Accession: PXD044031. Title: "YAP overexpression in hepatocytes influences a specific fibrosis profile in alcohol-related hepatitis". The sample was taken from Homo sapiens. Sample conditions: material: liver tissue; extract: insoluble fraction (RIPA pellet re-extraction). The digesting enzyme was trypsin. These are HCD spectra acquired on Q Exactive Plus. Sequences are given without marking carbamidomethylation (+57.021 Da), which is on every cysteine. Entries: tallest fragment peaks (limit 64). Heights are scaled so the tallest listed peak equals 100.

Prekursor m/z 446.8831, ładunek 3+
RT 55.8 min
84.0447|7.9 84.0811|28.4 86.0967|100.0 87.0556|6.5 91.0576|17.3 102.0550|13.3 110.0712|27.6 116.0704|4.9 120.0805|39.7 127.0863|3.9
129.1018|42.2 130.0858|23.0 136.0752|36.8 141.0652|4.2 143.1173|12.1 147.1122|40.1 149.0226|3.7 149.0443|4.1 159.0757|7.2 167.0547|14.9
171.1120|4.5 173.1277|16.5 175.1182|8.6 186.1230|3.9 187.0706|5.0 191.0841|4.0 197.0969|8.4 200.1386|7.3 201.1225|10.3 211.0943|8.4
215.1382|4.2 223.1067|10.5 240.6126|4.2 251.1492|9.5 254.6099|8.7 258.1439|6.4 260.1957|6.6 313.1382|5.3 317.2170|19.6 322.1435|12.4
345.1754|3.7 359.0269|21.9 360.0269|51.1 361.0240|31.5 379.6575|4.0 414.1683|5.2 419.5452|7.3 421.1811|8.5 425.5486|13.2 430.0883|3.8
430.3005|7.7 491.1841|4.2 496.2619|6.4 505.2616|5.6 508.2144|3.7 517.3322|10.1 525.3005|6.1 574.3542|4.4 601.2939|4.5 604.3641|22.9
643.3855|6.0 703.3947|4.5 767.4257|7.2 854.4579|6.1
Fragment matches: {"y1": 147.1122, "y2": 260.1957, "y3": 317.2170, "y4": 430.3005, "y5": 517.3322, "y6": 604.3641, "y7": 767.4257, "y8": 854.4579, "y9(2+)": 496.2619, "y1-H2O": 129.1018, "y1-NH3": 130.0858, "b4-CH4SO": 421.1811, "b5-CH4SO": 508.2144, "a2": 191.0841, "parent-CH4SO(3+)": 425.5486, "internal SLG": 258.1439, "internal SSLG": 345.1754, "imm E-H2O": 84.0447, "imm K-NH3": 84.0811, "imm L/I": 86.0967, "imm E": 102.0550, "imm H": 110.0712, "imm Y": 136.0752}
Top candidate: M(+15.99)AEHSYSSLGLK, 99%
Elemental formula: C57H91N15O20S
Monoisotopic mass: 1337.6286 Da
Mass error: -0.8 ppm
Share of listed intensity explained: 52%
Bond coverage: 9 of 11
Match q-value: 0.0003
Neutral mass: 1337.627 Da